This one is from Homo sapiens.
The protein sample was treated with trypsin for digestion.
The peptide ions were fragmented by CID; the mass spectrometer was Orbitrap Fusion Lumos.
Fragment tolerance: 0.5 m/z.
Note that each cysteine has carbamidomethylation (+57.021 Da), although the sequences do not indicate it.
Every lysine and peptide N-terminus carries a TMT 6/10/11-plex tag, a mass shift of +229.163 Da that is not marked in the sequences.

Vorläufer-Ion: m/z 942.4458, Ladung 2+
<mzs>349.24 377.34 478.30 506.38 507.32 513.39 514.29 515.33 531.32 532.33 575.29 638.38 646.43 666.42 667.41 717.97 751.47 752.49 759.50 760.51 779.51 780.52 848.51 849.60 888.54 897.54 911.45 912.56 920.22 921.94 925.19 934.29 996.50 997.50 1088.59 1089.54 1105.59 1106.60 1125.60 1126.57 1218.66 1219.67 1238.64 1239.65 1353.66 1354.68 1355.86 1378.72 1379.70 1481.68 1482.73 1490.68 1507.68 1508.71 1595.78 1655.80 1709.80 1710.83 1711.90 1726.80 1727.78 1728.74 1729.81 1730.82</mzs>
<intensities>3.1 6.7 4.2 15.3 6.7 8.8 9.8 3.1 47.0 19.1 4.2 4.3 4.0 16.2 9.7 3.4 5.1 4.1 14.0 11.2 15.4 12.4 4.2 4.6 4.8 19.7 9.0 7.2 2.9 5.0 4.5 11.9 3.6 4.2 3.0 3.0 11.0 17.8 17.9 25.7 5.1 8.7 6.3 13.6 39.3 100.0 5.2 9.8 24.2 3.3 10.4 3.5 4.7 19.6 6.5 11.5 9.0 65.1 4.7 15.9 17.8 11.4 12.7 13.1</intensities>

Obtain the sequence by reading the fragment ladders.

Precursor m/z 942.4458, charge 2+, neutral mass 1882.877 Da.

The y-ion series, read from the C-terminus, with a start of 19.018 (water plus a proton):
y ion 531.32: +512.30 = a stretch of undetermined residues
y ion 646.43: +115.11 = D
y ion 759.50: +113.07 = L/I
y ion 888.54: +129.04 = E
y ion 1105.59: +217.05 = perhaps C(+57.02) + G (order unknown)
y ion 1218.66: +113.07 = L/I
y ion 1378.72: +160.06 = C(+57.02)
y ion 1507.68: +128.96 = E
Remaining mass between the last y ion and MH+: 376.20 = F with the terminal +229.16

The b ladder begins at 1.007 (a proton) and is read from the N-terminus:
b1 377.34: +376.33 = F with the terminal +229.16
b2 506.38: +129.04 = E
b3 666.42: +160.04 = C(+57.02)
b4 779.51: +113.09 = L/I
b6 996.50: +216.99 = perhaps C(+57.02) + G (order unknown)
b7 1125.60: +129.10 = E
b8 1238.64: +113.04 = L/I
b9 1353.66: +115.02 = D
b10 1481.68: +128.02 = Q
b12 1709.80: +228.12 = perhaps D + L/I, or E + V, or M + P, or N + N (order unknown)
Remaining mass between the last b ion and MH+ - H2O: 156.07 = R

That gives FECL[gap 216.99]ELDQ[gap 228.12]R; these steps do not settle the rest. L is written for L/I.

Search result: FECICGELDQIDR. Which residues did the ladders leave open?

C[+57.0215]G weighs 217.052, for the gap of 216.99.
ID weighs 228.111, for the gap of 228.12.
Total: 1882.876 Da calculated, 1882.877 Da from the precursor.

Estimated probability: 99%
Assigned peaks: a1 (349.24); b1 (377.34); a2 (478.30); b2 (506.38); b2 M+1 (507.32); y4-H2O (513.39); y4-NH3 (514.29); y4-NH3 M+1 (515.33); y4 (531.32); y4 M+1 (532.33); a3 (638.38); y5 (646.43); b3 (666.42); a4 (751.47); y6 (759.50); b4 (779.51); y7 (888.54); a5 (911.45); precursor-NH3++ (934.29); b6 (996.50); y9-NH3 (1088.59); y9 (1105.59); b7 (1125.60); y10 (1218.66); b8 (1238.64); b9 (1353.66); y11 (1378.72); b10 (1481.68); y12-NH3 (1490.68); y12 (1507.68); b12 (1709.80)